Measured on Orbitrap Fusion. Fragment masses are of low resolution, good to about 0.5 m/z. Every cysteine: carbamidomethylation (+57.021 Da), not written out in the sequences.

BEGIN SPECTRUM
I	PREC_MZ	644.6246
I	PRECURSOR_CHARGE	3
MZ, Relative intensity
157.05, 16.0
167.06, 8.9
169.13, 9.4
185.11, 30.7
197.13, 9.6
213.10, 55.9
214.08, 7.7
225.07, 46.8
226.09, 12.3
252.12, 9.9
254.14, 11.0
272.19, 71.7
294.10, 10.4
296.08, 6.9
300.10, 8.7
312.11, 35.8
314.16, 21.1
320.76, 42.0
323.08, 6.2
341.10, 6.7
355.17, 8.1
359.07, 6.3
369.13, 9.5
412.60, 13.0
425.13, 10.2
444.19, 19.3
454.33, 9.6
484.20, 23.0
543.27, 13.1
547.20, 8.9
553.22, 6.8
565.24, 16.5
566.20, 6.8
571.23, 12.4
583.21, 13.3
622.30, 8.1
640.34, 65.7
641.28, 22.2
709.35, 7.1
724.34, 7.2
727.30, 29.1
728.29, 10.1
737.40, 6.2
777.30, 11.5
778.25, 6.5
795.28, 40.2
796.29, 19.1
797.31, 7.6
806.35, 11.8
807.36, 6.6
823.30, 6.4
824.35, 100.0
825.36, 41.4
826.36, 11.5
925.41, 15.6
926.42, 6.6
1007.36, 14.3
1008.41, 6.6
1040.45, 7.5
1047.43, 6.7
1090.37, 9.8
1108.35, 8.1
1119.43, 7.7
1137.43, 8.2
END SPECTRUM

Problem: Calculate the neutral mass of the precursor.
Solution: A neutral mass of 1930.852 Da follows from (m/z − 1.00728) × 3.

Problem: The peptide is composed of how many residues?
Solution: 19 residues.

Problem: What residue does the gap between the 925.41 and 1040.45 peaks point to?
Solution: The peaks are 115.04 apart, matching aspartate (D) with residue mass 115.03.

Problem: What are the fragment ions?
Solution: 185.11 is y1, 272.19 is y2, 444.19 is y4, 543.27 is y5, 640.34 is y6, 320.76 is y6++, 727.30 is y7, 824.35 is y8, 925.41 is y9, 1040.45 is y10, 1137.43 is y11, 225.07 is b2, 312.11 is b3, 157.05 is b3++, 583.21 is b6, 341.10 is b7++, 795.28 is b8, 1007.36 is b10, 1108.35 is b11, 167.06 is y1-H2O, 254.14 is y2-H2O, 369.13 is y3-H2O, 622.30 is y6-H2O, 709.35 is y7-H2O, 806.35 is y8-H2O, 454.33 is y9-H2O++, 1119.43 is y11-H2O, 294.10 is b3-H2O, 565.24 is b6-H2O, 777.30 is b8-H2O, 1090.37 is b11-H2O, 197.13 is a2, 566.20 is b6-H2O isotope, 641.28 is y6 isotope, 728.29 is y7 isotope, 778.25 is b8-H2O isotope, 796.29 is b8 isotope, 825.36 is y8 isotope, 926.42 is y9 isotope, 1008.41 is b10 isotope

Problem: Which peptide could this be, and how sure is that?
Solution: SHSPSSPDPDTPSPVGDSR(+10.01) (high)

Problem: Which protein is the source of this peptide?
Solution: Stromal interaction molecule 1 (STIM1, Q13586), residues 616 to 634.